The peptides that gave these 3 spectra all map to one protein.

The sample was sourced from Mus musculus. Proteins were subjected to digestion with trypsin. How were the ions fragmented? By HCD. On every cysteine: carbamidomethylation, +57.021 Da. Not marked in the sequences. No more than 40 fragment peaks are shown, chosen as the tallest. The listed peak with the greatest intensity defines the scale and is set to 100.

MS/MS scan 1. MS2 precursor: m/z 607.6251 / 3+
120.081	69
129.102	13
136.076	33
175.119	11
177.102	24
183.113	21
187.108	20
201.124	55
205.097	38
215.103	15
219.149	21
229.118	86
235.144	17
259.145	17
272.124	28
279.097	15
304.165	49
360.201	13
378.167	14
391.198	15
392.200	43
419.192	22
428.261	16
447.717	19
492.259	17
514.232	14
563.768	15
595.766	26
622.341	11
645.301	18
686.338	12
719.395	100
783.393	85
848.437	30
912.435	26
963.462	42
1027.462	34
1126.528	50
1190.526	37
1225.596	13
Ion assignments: 175.119 -> y1 +R, 492.259 -> y4 +AVM[Oxidation], 686.338 -> y6 +GH, 783.393 -> y7 +P, 392.200 -> y7^2+, 912.435 -> y8 +E, 1027.462 -> y9 +D, 514.232 -> y9^2+, 1190.526 -> y10 +Y, 595.766 -> y10^2+, 645.301 -> y11^2+ +V, 229.118 -> b2 +ID, 428.261 -> y4-CH4SO, 622.341 -> y6-CH4SO, 719.395 -> y7-CH4SO, 360.201 -> y7-CH4SO^2+, 848.437 -> y8-CH4SO, 447.717 -> y8-H2O^2+, 963.462 -> y9-CH4SO, 1126.528 -> y10-CH4SO, 563.768 -> y10-CH4SO^2+, 1225.596 -> y11-CH4SO, 201.124 -> a2, 177.102 -> int GF-CO, 187.108 -> int DV-CO, 205.097 -> int GF, 215.103 -> int DV, 272.124 -> int DVG, 279.097 -> int YD, 304.165 -> int VGF, 378.167 -> int VYD, 419.192 -> int DVGF, 120.081 -> imm. F, 136.076 -> imm. Y
Candidates, best first:
#1 IDVGFVYDEPGHAVM[Oxidation]R, probability 99%

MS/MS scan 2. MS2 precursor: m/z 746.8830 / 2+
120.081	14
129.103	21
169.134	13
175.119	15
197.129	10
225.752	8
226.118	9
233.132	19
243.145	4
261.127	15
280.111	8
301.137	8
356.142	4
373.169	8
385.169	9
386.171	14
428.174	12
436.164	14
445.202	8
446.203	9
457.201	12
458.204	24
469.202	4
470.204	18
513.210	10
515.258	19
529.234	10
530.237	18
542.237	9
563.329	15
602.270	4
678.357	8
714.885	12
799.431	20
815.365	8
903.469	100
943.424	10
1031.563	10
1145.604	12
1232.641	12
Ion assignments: 175.119 -> y1 +R, 563.329 -> y4 +FQI, 678.357 -> y5 +D, 903.469 -> y7 +PQ, 1031.563 -> y8 +K, 1145.604 -> y9 +N, 1232.641 -> y10 +S, 261.127 -> b2 +M[Oxidation]L, 197.129 -> b2-CH4SO, 233.132 -> a2, 714.885 -> p-CH4SO^2+, 226.118 -> int PQ, 243.145 -> int NK, 120.081 -> imm. F
Candidates, best first:
#1 M[Oxidation]LSNKPQDFQIR, probability 99%

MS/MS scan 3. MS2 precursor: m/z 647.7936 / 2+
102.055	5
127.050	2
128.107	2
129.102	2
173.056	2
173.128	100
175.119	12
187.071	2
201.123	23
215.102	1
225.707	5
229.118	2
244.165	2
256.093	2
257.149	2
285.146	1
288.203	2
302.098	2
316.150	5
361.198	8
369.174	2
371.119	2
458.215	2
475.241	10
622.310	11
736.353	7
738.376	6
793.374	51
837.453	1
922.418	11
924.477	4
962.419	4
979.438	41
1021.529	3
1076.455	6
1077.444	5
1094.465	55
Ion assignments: 175.119 -> y1 +R, 361.198 -> y2 +W, 475.241 -> y3 +N, 622.310 -> y4 +F, 736.353 -> y5 +N, 793.374 -> y6 +G, 922.418 -> y7 +E, 979.438 -> y8 +G, 1094.465 -> y9 +D, 201.123 -> b2 +SL, 316.150 -> b3 +D, 458.215 -> y3-NH3, 962.419 -> y8-NH3, 1076.455 -> y9-H2O, 1077.444 -> y9-NH3, 173.128 -> a2, 173.056 -> int DG, 187.071 -> int GE, 229.118 -> int LD, 302.098 -> int DGE, 102.055 -> imm. E
Candidates, best first:
#1 SLDGEGNFNWR, probability 99%

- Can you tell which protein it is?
  Myoferlin (Myof, Q69ZN7).